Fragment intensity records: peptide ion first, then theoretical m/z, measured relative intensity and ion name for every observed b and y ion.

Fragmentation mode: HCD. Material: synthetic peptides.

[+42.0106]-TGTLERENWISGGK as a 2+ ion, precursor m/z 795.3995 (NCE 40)
147.113(54) [y1]
204.134(63) [y2]
261.156(79) [y3]
302.135(30) [b3]
348.188(100) [y4]
415.219(16) [b4]
461.272(15) [y5]
544.261(9) [b5]
647.351(6) [y6]
700.362(15) [b6]
829.405(17) [b7]
943.448(95) [b8]
1129.527(33) [b9]
1242.611(8) [b10]

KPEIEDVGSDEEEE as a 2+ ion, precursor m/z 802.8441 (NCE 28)
148.060(67) [y1]
226.155(12) [b2]
277.103(51) [y2]
355.198(8) [b3]
406.146(16) [y3]
434.724(4) [b8 2+]
468.282(27) [b4]
535.188(6) [y4]
535.754(22) [b10 2+]
597.324(24) [b5]
600.275(39) [b11 2+]
650.215(4) [y5]
664.796(37) [b12 2+]
712.351(35) [b6]
729.318(22) [b13 2+]
737.247(4) [y6]
794.269(14) [y7]
811.420(100) [b7]
868.441(27) [b8]
893.337(6) [y8]
955.473(33) [b9]
1070.500(49) [b10]
1199.543(59) [b11]
1328.585(80) [b12]
1457.628(16) [b13]

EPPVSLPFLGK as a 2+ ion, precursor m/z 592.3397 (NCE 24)
204.134(9) [y2]
227.103(7) [b2]
317.218(4) [y3]
464.287(2) [y4]
479.292(100) [y9 2+]
527.818(11) [y10 2+]
561.340(53) [y5]
674.424(17) [y6]
761.456(40) [y7]
860.524(7) [y8]
957.577(36) [y9]

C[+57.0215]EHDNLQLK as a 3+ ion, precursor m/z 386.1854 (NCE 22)
147.113(100) [y1]
214.073(30) [b3 2+]
251.173(29) [y4 2+]
260.197(91) [y2]
271.587(48) [b4 2+]
328.608(49) [b5 2+]
385.150(49) [b6 2+]
388.255(94) [y3]
427.139(30) [b3]
434.238(39) [y7 2+]
449.180(18) [b7 2+]
498.759(43) [y8 2+]
501.340(68) [y4]
542.166(10) [b4]
615.382(38) [y5]
656.209(93) [b5]
730.409(15) [y6]
769.293(39) [b6]
897.352(16) [b7]